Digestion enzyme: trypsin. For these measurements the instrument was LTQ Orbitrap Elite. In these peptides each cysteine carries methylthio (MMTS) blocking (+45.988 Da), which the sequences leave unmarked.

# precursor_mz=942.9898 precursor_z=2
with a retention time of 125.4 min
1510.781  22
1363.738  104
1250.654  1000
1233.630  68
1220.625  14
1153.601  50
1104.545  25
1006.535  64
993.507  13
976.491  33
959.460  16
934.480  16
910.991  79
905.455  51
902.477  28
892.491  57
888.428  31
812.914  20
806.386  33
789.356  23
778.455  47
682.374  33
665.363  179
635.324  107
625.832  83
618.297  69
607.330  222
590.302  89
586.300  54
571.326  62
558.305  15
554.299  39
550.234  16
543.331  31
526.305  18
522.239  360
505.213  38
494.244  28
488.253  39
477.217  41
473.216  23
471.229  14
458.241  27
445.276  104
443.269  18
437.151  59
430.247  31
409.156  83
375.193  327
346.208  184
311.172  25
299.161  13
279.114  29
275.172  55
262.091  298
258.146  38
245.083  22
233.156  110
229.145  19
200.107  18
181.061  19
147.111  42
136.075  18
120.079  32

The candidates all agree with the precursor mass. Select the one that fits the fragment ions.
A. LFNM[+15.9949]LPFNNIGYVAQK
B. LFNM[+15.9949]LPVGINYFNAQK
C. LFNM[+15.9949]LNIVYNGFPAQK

A.

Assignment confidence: 99%
Peak annotations: 120.079 = immonium F | 136.075 = immonium Y | 147.111 = y1 | 258.146 = y2-17 | 275.172 = y2 | 346.208 = y3 | 409.156 = internal FNM[+15.9949] | 445.276 = y4 | 458.241 = b4-64 | 473.216 = internal PFNN | 494.244 = a4 | 505.213 = b4-17 | 522.239 = b4 | 571.326 = b5-64 | 586.300 = internal PFNNI | 607.330 = a5 | 618.297 = b5-17 | 625.832 = y11(2+) | 635.324 = b5 | 665.363 = y6 | 682.374 = y12(2+) | 778.455 = y7 | 812.914 = y14(2+) | 892.491 = y8 | 910.991 = prec-64(2+) | 934.480 = prec-17(2+) | 1006.535 = y9 | 1153.601 = y10 | 1220.625 = b10 | 1233.630 = y11-17 | 1250.654 = y11 | 1363.738 = y12 | 1510.781 = y13